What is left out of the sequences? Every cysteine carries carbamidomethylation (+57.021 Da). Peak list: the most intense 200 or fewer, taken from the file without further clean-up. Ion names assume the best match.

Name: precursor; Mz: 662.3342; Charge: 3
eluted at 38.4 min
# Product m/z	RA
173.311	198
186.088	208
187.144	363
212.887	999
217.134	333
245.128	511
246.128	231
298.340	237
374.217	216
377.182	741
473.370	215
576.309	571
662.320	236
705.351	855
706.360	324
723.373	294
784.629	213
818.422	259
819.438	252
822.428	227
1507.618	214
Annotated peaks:
y3: 374.217
y5: 576.309
y6: 705.351
y7: 818.422
b6: 723.373
y6 13C: 706.360
Peptide call: HLNSK[+42.0106]TVGQCLETTAQR
ID confidence: leaning
Lower-ranked matches: [+42.0106]-HLNSKTVGQCLETTAQR (doubtful)
The site of the modification is ambiguous.
Source protein: Medium-chain acyl-CoA ligase ACSF2, mitochondrial (ACSF2, Q96CM8); Protein positions: 68-84; Neutral mass: 1983.981 Da

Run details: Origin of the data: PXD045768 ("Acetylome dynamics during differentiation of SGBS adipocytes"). The sample was prepared from Homo sapiens. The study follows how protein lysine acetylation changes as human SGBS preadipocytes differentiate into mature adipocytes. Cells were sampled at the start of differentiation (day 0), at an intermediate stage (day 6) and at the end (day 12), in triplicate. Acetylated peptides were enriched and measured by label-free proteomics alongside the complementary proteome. Urea lysis, reduction/alkylation, tryptic digestion, acetyl-lysine peptide immunoaffinity enrichment (PTMScan); label-free nanoLC C18 170 min gradient, Q Exactive HF positive-mode DDA top 10. The sample: strain: SGBS; material: differentiating adipocytes (cells); treatment: adipogenic differentiation; extract: acetyl-lysine immunoaffinity enriched peptides. Digestion protease: trypsin. Spectra were acquired on Q Exactive HF.